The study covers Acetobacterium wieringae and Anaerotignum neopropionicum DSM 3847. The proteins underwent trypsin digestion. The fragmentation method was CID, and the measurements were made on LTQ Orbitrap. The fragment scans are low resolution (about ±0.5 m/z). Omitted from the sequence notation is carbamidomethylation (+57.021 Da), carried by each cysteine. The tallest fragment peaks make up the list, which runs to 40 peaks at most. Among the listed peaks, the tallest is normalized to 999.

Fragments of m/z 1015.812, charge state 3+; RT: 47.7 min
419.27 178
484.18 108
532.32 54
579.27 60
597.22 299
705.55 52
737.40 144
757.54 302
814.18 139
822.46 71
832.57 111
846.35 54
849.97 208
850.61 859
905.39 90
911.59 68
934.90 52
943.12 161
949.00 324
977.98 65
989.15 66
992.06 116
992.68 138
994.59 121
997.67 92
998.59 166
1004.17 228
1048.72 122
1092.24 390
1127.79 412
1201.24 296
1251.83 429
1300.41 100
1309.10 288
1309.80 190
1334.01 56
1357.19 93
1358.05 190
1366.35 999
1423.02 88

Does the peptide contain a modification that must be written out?
Yes, the peptide bears oxidation on M7.

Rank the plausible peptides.
- NSLNDTM[+15.9949]ASLNEILGNINHSADEVASGSR [high]

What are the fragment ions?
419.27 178 n/a
484.18 108 n/a
532.32 54 b10^2
579.27 60 n/a
597.22 299 n/a
705.55 52 y7
737.40 144 n/a
757.54 302 y15^2
814.18 139 y16^2
822.46 71 n/a
832.57 111 n/a
846.35 54 b8-17
849.97 208 n/a
850.61 859 n/a
905.39 90 n/a
911.59 68 n/a
934.90 52 y18^2
943.12 161 n/a
949.00 324 y27^3
977.98 65 y28^3
989.15 66 n/a
992.06 116 y19^2
992.68 138 n/a
994.59 121 n/a
997.67 92 n/a
998.59 166 n/a
1004.17 228 n/a
1048.72 122 y20^2
1092.24 390 y21^2
1127.79 412 y22^2
1201.24 296 y23^2
1251.83 429 y24^2
1300.41 100 n/a
1309.10 288 y25^2
1309.80 190 n/a
1334.01 56 n/a
1357.19 93 y26-18^2
1358.05 190 n/a
1366.35 999 y26^2
1423.02 88 y27^2

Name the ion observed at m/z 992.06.
Ion y19^2 is the peak at m/z 992.06: the last 19 residues (NEILGNINHSADEVASGSR), charge 2+.

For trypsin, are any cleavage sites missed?
Zero missed sites.

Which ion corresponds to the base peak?
The ion y26^2 gives the peak at m/z 1366.35; it corresponds to the last 26 residues (NDTMASLNEILGNINHSADEVASGSR), charge 2+.